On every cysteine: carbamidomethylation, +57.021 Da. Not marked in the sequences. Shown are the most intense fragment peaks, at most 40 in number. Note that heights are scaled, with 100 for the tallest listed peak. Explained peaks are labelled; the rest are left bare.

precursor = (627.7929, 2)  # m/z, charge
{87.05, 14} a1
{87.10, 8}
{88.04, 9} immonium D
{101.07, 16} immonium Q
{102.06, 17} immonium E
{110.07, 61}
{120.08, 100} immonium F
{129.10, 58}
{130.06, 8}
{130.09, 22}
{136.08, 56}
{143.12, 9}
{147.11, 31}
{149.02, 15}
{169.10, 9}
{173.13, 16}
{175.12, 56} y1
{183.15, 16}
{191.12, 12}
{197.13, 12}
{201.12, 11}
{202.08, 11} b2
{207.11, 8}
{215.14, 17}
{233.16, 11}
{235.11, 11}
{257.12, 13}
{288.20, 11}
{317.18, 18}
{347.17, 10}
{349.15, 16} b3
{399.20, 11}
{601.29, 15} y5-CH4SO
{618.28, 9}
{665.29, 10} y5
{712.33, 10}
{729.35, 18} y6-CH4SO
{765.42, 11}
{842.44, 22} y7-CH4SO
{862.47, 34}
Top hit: NSFLQVEM(ox)DR (high, 90%)
Elemental formula: C52H83N15O19S; Error: +0.2 ppm; Backbone bonds with an ion: 4 of 9; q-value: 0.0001; Species: Schistosoma mansoni; Measured neutral mass: 1253.571 Da

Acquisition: The biological material was derived from Schistosoma mansoni. The sample: material: male head; time: adult, 45 days after mouse infection; sex: male. Digestion protease: trypsin.